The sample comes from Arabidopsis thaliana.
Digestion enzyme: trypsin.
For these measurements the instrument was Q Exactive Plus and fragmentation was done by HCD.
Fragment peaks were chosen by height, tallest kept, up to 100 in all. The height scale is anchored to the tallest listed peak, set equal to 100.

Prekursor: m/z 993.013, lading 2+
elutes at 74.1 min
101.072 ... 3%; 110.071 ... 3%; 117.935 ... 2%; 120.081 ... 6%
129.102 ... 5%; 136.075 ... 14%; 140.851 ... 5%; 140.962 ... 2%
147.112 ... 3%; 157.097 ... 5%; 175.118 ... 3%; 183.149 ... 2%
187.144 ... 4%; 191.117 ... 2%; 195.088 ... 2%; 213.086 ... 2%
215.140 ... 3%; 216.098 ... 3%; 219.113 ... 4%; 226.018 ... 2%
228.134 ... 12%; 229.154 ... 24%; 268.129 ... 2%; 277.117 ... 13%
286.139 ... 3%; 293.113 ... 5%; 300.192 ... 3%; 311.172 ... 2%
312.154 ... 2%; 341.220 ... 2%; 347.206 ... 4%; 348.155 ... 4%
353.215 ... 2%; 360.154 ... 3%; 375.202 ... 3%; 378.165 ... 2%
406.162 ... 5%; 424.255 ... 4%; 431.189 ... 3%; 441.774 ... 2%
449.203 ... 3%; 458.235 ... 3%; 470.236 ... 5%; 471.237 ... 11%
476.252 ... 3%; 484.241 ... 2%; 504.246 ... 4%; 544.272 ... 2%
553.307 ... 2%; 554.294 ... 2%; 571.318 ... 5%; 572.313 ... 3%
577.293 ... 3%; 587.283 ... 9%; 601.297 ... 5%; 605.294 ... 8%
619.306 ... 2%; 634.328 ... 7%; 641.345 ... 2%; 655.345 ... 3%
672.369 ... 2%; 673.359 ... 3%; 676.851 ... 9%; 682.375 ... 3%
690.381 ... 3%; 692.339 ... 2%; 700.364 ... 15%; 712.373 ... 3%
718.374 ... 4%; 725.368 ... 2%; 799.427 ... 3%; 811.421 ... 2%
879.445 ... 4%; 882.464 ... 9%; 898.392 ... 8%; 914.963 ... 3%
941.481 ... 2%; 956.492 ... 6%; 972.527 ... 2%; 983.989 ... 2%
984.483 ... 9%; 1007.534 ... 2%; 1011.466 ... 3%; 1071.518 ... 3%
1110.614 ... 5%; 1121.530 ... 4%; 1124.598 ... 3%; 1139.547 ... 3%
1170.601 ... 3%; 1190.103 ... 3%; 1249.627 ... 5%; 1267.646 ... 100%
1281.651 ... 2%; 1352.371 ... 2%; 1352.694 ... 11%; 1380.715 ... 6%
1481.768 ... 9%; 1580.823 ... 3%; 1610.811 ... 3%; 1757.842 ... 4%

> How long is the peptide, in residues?
Its length is 17 residues.

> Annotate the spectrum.
147.112 [y1] | 470.236 [y4] | 712.373 [y5] | 956.492 [y7] | 1071.518 [y8] | 1170.601 [y9] | 1267.646 [y10] | 634.328 [y10^2+] | 1380.715 [y11] | 1481.768 [y12] | 1610.811 [y13] | 879.445 [y14^2+] | 914.963 [y15^2+] | 157.097 [b2] | 228.134 [b3] | 375.202 [b4] | 504.246 [b5] | 605.294 [b6] | 718.374 [b7] | 577.293 [y9-NH3^2+] | 1249.627 [y10-H2O] | 587.283 [b6-H2O] | 700.364 [b7-H2O] | 1124.598 [b11-H2O] | 129.102 [a2] | 347.206 [a4] | 476.252 [a5] | 690.381 [a7] | 984.483 [parent-NH3^2+] | 187.144 [internal TI-CO] | 191.117 [internal AF-CO] | 215.140 [internal TI] | 219.113 [internal AF] | 277.117 [internal FE] | 312.154 [internal PVD] | 348.155 [internal AFE] | 360.154 [internal FET-H2O] | 378.165 [internal FET] | 449.203 [internal AFET] | 110.071 [imm. H] | 120.081 [imm. F]

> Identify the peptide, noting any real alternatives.
GVAFETIPVDLMK[GG]GEHK
Certainty: almost certain

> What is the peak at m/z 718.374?
That peak, m/z 718.374, is b7: the first 7 residues (GVAFETI), charge 1+.

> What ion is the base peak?
m/z 1267.646 is due to y10, that is, the last 10 residues (PVDLMKGEHK), charge 1+.

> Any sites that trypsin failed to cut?
No, none.

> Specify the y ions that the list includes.
y1, y4, y5, y7, y8, y9, y10, y11, y12, y13, y14 and y15.